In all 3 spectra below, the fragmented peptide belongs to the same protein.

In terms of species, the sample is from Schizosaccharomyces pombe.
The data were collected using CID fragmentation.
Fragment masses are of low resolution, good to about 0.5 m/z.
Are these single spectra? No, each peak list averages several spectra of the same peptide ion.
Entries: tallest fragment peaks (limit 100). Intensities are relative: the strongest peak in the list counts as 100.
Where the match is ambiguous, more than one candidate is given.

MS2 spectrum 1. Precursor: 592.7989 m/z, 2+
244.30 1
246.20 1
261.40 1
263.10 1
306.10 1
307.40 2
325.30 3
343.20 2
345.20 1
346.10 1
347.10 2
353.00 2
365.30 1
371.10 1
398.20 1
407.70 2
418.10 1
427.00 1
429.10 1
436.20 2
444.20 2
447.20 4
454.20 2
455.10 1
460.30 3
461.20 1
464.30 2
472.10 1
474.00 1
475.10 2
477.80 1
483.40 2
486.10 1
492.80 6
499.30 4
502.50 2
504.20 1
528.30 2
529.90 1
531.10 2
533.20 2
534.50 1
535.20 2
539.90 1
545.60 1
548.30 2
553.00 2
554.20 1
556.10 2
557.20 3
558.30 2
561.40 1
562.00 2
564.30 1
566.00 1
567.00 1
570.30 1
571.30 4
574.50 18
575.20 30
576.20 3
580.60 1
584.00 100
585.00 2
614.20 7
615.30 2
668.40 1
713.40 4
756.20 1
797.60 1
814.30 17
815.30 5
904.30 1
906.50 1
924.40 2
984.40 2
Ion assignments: {"499.30": "y4", "614.20": "y5 +D", "713.40": "y6 +V", "814.30": "y7 +T", "464.30": "y8²⁺ +I", "984.40": "y9 +G", "492.80": "y9²⁺", "528.30": "y10²⁺ +A", "571.30": "b6", "454.20": "b5-H2O", "584.00": "precursor-H2O²⁺", "615.30": "y5 13C", "815.30": "y7 13C"}
Candidates:
  EAGITVDTHNK | 0.99

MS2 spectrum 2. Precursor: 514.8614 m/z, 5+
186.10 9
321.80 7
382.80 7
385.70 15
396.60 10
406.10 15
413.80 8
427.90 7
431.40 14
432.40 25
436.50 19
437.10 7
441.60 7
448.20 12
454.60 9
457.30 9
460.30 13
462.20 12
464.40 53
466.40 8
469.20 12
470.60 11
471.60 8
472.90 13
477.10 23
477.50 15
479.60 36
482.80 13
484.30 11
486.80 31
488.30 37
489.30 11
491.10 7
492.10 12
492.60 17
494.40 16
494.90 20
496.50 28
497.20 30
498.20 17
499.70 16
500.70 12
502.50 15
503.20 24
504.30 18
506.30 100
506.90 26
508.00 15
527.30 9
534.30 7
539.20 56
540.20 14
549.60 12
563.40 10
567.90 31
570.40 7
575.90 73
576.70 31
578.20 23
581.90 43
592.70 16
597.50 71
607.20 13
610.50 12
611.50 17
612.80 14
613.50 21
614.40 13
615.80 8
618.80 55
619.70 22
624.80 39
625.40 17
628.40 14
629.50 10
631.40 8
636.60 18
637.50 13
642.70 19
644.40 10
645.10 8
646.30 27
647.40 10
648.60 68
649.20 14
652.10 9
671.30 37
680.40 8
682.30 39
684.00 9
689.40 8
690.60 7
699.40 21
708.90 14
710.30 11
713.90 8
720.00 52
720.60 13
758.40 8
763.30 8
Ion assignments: {"406.10": "y3 +VC[Carbamidomethyl]K", "321.80": "y5²⁺ +HV", "646.30": "y12²⁺", "758.40": "y14²⁺ +SH", "506.30": "y14³⁺", "539.20": "y15³⁺ +V", "581.90": "y16³⁺ +Q", "624.80": "y17³⁺ +E", "648.60": "y18³⁺ +A", "720.00": "y20³⁺ +LT", "186.10": "b2 +GK", "527.30": "b5 +VEL", "628.40": "b6 +T", "699.40": "b7 +A", "708.90": "b13²⁺", "682.30": "y19³⁺ or b7-NH3"}
Candidates:
  GKVELTAEQVSHHGPESAAHVVC[Carbamidomethyl]K | 0.99

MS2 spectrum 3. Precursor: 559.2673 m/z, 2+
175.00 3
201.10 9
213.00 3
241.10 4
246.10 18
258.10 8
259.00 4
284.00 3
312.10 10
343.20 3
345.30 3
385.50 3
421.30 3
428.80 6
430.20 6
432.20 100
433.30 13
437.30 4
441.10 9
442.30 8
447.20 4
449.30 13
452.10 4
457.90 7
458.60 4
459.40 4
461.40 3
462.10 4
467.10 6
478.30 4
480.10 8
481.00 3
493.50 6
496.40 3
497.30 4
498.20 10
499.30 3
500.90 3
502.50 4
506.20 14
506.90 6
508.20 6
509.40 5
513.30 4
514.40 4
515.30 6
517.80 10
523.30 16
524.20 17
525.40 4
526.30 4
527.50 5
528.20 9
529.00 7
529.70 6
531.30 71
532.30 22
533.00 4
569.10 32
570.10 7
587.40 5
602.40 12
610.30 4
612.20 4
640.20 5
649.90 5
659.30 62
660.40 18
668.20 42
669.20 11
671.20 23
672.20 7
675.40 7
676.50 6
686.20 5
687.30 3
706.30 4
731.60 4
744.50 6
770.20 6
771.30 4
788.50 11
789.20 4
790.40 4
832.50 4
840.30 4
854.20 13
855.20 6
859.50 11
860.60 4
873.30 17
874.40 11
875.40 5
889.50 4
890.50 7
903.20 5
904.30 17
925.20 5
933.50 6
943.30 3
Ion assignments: {"175.00": "y1 +R", "246.10": "y2 +A", "432.20": "y3 +W", "531.30": "y4 +V", "602.40": "y5 +A", "659.30": "y6 +G", "788.50": "y7 +E", "859.50": "y8 +A", "686.20": "b7", "943.30": "b9 +WA", "513.30": "y4-H2O", "241.10": "b2-H2O", "312.10": "b3-H2O", "441.10": "b4-H2O", "498.20": "b5-H2O", "569.10": "b6-H2O", "668.20": "b7-H2O", "433.30": "y3 13C", "499.30": "b5-H2O 13C", "532.30": "y4 13C", "570.10": "b6-H2O 13C", "660.40": "y6 13C", "669.20": "b7-H2O 13C", "860.60": "y8 13C"}
Candidates:
  EEAEGAVWAR | 0.99

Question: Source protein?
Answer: Oxysterol-binding protein homolog C354.07c (SPBC354.07c, O43021).

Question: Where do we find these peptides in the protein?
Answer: GKVELTAEQVSHHGPESAAHVVCK (126-149), EAGITVDTHNK (150-160), EEAEGAVWAR (338-347).

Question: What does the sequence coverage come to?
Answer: 45/397 residues (11%).